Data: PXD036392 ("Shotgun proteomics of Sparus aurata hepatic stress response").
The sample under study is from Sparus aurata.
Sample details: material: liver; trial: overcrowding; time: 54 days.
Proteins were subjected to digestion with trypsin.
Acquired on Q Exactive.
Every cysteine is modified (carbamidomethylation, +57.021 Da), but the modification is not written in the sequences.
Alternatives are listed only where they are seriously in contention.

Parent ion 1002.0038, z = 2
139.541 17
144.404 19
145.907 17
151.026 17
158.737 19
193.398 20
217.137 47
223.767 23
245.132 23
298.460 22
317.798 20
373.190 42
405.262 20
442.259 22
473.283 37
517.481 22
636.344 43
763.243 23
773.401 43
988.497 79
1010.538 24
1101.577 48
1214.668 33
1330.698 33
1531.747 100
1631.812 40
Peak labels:
473.283  y4
636.344  y5
773.401  y6
988.497  y8
1101.577  y9
1214.668  y10
1531.747  y13
245.132  b2
373.190  b3
217.137  a2
Best candidate: MLQVSDDLLSQHYGQLR (firm, 99%)
Mods: none
Elemental formula: C86H139N25O28S
Intensity explained: 58%
Cleavages seen: 9 of 16
Protein match: Nucleoside diphosphate kinase (NME4, A0A671W9T0)
Location: 80-96
Protein's organism: Sparus aurata
Order taken from the database: M1-L2, S5-D7, S10-Q11, G14-R17